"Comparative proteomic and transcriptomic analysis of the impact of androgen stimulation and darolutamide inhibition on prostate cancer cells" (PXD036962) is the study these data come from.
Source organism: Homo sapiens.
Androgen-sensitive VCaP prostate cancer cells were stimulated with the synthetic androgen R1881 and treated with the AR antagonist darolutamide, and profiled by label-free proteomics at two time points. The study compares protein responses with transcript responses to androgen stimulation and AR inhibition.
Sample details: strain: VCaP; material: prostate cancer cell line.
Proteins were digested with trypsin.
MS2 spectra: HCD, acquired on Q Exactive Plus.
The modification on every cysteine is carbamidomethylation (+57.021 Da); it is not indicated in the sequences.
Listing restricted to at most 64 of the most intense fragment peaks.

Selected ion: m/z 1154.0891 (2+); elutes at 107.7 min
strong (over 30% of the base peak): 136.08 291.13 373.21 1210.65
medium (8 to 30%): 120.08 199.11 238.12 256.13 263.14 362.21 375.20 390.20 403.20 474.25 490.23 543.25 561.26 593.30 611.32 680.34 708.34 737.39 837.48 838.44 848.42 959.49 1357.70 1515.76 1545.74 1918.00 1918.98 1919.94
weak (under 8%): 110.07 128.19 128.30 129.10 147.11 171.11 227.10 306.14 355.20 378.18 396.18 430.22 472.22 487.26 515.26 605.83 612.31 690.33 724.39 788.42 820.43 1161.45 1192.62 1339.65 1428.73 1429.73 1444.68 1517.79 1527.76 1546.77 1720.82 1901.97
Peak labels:
| m/z | ion |
|---|---|
| 147.11 | y1 |
| 373.21 | y3 |
| 474.25 | y4 |
| 611.32 | y5 |
| 724.39 | y6 |
| 837.48 | y7 |
| 1210.65 | y10 |
| 605.83 | y10++ |
| 1357.70 | y11 |
| 1428.73 | y12 |
| 1515.76 | y13 |
| 1918.00 | y17 |
| 959.49 | y17++ |
| 291.13 | b2 |
| 390.20 | b3 |
| 487.26 | b4 |
| 129.10 | y1-H2O |
| 355.20 | y3-H2O |
| 593.30 | y5-H2O |
| 1192.62 | y10-H2O |
| 263.14 | a2 |
| 362.21 | a3 |
| 171.11 | internal-PT-CO |
| 199.11 | internal-PT |
| 227.10 | internal-PE |
| 238.12 | internal-PTG-H2O |
| 256.13 | internal-PTG |
| 306.14 | internal-TGF |
| 403.20 | internal-PTGF |
| 490.23 | internal-PTGFS |
| 561.26 | internal-PTGFSA |
| 737.39 | internal-PFELLH |
| 110.07 | H immonium |
| 120.08 | F immonium |
| 136.08 | Y immonium |
| 1429.73 | y12 iso1 |
ID: (+27.99)-VYVPTGFSAFPFELLHTPEK [80%]